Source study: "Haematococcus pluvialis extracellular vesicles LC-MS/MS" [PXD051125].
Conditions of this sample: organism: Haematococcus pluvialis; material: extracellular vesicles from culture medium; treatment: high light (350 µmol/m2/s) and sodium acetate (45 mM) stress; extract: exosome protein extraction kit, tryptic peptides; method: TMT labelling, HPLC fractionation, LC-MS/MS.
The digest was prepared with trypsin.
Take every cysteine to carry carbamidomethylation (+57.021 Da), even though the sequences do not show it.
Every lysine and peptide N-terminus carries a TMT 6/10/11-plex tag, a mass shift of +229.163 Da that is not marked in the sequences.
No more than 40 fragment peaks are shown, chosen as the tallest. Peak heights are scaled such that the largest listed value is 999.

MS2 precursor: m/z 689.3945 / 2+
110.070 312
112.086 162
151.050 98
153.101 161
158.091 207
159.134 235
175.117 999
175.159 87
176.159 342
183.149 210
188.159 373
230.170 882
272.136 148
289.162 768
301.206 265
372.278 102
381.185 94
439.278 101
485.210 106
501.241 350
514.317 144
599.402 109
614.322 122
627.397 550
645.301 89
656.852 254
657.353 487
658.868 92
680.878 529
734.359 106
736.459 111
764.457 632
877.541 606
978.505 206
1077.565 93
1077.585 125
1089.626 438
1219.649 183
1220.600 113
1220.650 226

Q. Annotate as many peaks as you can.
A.
imm H 110.070
imm R-NH3 112.086
y(1)-NH3 158.091
y(1) 175.117
tag ion 230.170
y(2)-NH3 272.136
y(2) 289.162
b(1) 301.206
a(2) 372.278
b(6)++ 439.278
y(4) 501.241
b(3) 514.317
a(4) 599.402
y(5) 614.322
b(4) 627.397
precursor-NH3++ 680.878
y(6)-NH3 734.359
a(5) 736.459
b(5) 764.457
b(6) 877.541
y(8) 978.505
y(9) 1077.585
b(8) 1089.626

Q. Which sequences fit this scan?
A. AVNIHLPDNR (near certain, 99%)